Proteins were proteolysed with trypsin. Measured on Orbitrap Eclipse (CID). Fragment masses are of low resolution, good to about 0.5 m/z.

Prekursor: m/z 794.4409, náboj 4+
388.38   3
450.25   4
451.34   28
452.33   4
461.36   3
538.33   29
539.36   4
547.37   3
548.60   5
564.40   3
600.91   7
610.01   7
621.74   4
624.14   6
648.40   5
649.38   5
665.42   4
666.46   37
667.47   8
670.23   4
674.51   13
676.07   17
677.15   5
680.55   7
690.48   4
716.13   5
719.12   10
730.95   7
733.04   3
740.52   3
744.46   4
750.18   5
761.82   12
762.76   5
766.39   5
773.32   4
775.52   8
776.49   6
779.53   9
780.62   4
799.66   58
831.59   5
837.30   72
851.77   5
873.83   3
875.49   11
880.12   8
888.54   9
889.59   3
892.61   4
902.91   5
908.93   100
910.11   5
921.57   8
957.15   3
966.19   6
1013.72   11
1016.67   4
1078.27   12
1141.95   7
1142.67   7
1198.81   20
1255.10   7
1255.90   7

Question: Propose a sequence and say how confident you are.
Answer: (tmtpro)-LEDLLQDSMDEK(tmtpro)EQLIQSK(tmtpro)
Confidence in the match: 99%

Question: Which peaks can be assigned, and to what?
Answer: {"666.46": "y3", "538.33": "y2", "451.34": "y1", "1198.81": "b15²⁺", "1078.27": "b13²⁺", "875.49": "y5-NH3", "1013.72": "b12²⁺ or y12-H2O²⁺", "779.53": "y4", "888.54": "b5", "775.52": "b4", "667.47": "y3 isotope", "649.38": "y3-NH3", "648.40": "y3-H2O", "892.61": "y5", "1016.67": "b6", "452.33": "y1 isotope", "780.62": "y4 isotope", "539.36": "y2 isotope", "889.59": "b5 isotope", "547.37": "b2"}

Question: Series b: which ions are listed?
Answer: b2, b4, b5, b6, b13 and b15.

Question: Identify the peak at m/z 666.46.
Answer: That's y3 at m/z 666.46, in other words the last 3 residues (QSK), charge 1+.